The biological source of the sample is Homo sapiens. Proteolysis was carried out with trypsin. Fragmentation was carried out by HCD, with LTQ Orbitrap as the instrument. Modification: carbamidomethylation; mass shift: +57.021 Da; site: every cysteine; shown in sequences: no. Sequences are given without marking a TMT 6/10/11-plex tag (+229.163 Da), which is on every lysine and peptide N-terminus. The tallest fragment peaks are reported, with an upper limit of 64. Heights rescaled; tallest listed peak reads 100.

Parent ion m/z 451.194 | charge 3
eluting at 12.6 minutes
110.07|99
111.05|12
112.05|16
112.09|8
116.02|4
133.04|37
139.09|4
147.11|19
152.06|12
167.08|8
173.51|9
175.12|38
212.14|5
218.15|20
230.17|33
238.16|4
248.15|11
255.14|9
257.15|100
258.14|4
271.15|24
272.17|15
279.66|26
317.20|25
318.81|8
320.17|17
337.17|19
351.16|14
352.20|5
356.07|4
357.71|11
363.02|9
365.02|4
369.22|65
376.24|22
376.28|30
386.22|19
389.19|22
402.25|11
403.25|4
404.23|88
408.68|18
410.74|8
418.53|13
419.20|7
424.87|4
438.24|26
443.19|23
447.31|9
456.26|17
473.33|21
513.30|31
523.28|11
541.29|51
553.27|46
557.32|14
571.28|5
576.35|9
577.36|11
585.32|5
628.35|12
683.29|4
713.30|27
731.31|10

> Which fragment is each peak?
175.12 -> y(1)+ +R; 272.17 -> y(2)+ +P; 369.22 -> y(3)+ +P; 317.20 -> b(1)+ +S; 404.23 -> b(2)+ +S; 541.29 -> b(3)+ +H; 271.15 -> b(3)++; 351.16 -> b(4)++ +C; 408.68 -> b(5)++ +D; 255.14 -> y(2)-NH3+; 352.20 -> y(3)-NH3+; 438.24 -> y(4)-H3PO4+; 553.27 -> y(5)-H3PO4+; 713.30 -> y(6)-H3PO4+; 386.22 -> b(2)-H2O+; 523.28 -> b(3)-H2O+; 443.19 -> b(6)-H3PO4++; 376.24 -> a(2)+; 513.30 -> a(3)+; 418.53 -> prec-H3PO4+++; 110.07 -> imm H; 112.09 -> imm R-NH3; 133.04 -> imm C(cam); 230.17 -> whole tag

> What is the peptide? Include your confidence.
SSHCDS[+79.9663]PPR, confident

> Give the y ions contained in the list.
y1, y2 and y3.

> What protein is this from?
BCL2/adenovirus E1B 19 kDa protein-interacting protein 3 (BNIP3, Q12983), residues 61 to 69.